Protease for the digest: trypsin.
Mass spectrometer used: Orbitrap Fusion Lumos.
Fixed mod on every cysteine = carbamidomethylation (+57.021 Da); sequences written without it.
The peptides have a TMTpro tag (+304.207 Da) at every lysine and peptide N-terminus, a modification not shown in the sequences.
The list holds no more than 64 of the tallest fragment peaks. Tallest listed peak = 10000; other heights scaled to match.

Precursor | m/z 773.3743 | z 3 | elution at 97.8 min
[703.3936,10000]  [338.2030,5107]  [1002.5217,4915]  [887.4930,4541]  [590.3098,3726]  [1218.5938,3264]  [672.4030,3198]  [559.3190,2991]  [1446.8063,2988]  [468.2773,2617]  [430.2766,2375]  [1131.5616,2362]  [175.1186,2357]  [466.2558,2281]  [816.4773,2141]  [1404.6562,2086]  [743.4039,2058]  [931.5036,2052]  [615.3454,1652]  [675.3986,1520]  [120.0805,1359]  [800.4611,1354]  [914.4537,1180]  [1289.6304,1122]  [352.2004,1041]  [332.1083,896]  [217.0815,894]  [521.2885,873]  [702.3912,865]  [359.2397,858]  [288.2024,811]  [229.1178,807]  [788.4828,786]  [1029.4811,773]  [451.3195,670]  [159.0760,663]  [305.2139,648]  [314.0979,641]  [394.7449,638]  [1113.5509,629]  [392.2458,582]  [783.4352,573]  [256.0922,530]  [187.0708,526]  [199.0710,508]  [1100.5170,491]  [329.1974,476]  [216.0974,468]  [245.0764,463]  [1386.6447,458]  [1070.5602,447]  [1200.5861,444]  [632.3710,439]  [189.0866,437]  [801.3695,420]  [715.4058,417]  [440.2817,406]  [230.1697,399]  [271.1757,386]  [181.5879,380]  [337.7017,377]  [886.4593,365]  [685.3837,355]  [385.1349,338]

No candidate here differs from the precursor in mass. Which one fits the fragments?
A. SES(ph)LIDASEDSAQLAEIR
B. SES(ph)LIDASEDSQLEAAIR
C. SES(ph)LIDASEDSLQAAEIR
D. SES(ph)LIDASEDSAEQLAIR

SES(ph)LIDASEDSQLEAAIR, labeled B. Ion types: b and y; matched: 15 for A, 19 for B, 16 for C and 16 for D.

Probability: 0.99
Ions assigned: 703.3936 (b4-98) | 1002.5217 (y9) | 887.4930 (y8) | 590.3098 (b3-98) | 1218.5938 (y11) | 672.4030 (y6) | 559.3190 (y5) | 430.2766 (y4) | 1131.5616 (y10) | 175.1186 (y1) | 816.4773 (b5-98) | 1404.6562 (y13) | 931.5036 (b6-98) | 800.4611 (y7) | 914.4537 (b5) | 1289.6304 (y12) | 332.1083 (internal-SED) | 217.0815 (internal-SE) | 521.2885 (b2) | 359.2397 (y3) | 288.2024 (y2) | 229.1178 (internal-ID) | 1029.4811 (b6) | 159.0760 (internal-AS) | 305.2139 (tag ion) | 314.0979 (internal-SED-18) | 1113.5509 (y10-18) | 392.2458 (b1) | 783.4352 (y7-17) | 187.0708 (internal-DA) | 199.0710 (internal-SE-18) | 1100.5170 (b7) | 216.0974 (internal-SQ) | 245.0764 (internal-ED) | 1386.6447 (y13-18) | 1200.5861 (y11-18) | 189.0866 (internal-SE-28) | 801.3695 (b4) | 271.1757 (y2-17) | 886.4593 (a5)